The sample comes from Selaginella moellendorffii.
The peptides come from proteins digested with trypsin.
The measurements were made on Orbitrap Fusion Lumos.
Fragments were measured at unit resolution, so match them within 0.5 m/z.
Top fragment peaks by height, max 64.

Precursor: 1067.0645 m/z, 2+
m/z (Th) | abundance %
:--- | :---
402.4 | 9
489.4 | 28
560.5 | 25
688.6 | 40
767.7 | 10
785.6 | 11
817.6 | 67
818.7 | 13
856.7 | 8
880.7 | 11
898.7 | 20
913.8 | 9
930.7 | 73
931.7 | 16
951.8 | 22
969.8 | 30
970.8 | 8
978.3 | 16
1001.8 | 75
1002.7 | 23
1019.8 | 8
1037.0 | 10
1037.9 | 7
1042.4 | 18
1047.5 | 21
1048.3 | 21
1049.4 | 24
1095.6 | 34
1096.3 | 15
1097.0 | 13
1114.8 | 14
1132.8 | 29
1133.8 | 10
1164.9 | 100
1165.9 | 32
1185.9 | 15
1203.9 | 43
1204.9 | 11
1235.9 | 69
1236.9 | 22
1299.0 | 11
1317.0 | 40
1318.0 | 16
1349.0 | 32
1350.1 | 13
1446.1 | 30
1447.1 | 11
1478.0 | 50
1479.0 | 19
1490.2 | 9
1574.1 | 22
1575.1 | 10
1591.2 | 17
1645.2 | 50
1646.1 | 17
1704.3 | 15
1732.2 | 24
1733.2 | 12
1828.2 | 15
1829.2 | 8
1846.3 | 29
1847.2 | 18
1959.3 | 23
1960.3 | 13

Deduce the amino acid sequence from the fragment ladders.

With a charge of 2+, the precursor at m/z 1067.0645 amounts to 2132.114 Da as a neutral molecule.

y fragments, read from the C-terminus, starting with one water and one proton (19.018):
y? 489.4: +470.4 = unidentified residues
y? 560.5: +71.1 = A
y? 688.6: +128.1 = K/Q
y? 817.6: +129.0 = E
y? 930.7: +113.1 = L/I
y? 1001.8: +71.1 = A
y? 1164.9: +163.1 = Y
y? 1235.9: +71.0 = A
y? 1349.0: +113.1 = L/I
y? 1478.0: +129.0 = E
y? 1591.2: +113.2 = L/I
y? 1704.3: +113.1 = L/I
Interval from the last y ion to the full peptide (MH+): 428.8 = unidentified residues

b ions read from the N-terminal end; the starting point is a proton (1.007):
b? 785.6: +784.6 = unidentified residues
b? 898.7: +113.1 = L/I
b? 969.8: +71.1 = A
b? 1132.8: +163.0 = Y
b? 1203.9: +71.1 = A
b? 1317.0: +113.1 = L/I
b? 1446.1: +129.1 = E
b? 1574.1: +128.0 = K/Q
b? 1645.2: +71.1 = A
b? 1732.2: +87.0 = S
b? 1846.3: +114.1 = N
b? 1959.3: +113.0 = L/I
Subtract the last b ion from the whole peptide (MH+, less water): 155.8 = R

These singly charged ions give only part of the sequence: <gap 428.8>LLELAYALE(K/Q)ASNLR. Read L as L or I.

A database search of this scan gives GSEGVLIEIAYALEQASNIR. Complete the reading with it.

The gap of 428.8 is GSEGV, calculated 429.186.
Whole peptide: calculated 2132.111 Da, measured 2132.114.

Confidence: confident
Peak annotations: 402.4 -> y3 or a5, 489.4 -> y4, 560.5 -> y5, 688.6 -> y6, 767.7 -> b8-H2O, 785.6 -> b8, 817.6 -> y7, 818.7 -> y7 iso1, 880.7 -> b9-H2O, 898.7 -> b9, 913.8 -> y8-NH3, 930.7 -> y8, 931.7 -> y8 iso1, 951.8 -> b10-H2O, 969.8 -> b10, 970.8 -> b10 iso1, 1001.8 -> y9, 1002.7 -> y9 iso1, 1114.8 -> b11-H2O, 1132.8 -> b11, 1133.8 -> b11 iso1, 1164.9 -> y10, 1165.9 -> y10 iso1, 1185.9 -> b12-H2O, 1203.9 -> b12, 1204.9 -> b12 iso1, 1235.9 -> y11, 1236.9 -> y11 iso1, 1299.0 -> b13-H2O, 1317.0 -> b13, 1318.0 -> b13 iso1, 1349.0 -> y12, 1350.1 -> y12 iso1, 1446.1 -> b14, 1447.1 -> b14 iso1, 1478.0 -> y13, 1479.0 -> y13 iso1, 1574.1 -> b15, 1575.1 -> b15 iso1, 1591.2 -> y14, 1645.2 -> b16, 1646.1 -> b16 iso1, 1704.3 -> y15, 1732.2 -> b17, 1733.2 -> b17 iso1, 1828.2 -> b18-H2O, 1829.2 -> b18-H2O iso1, 1846.3 -> b18, 1847.2 -> b18 iso1, 1959.3 -> b19, 1960.3 -> b19 iso1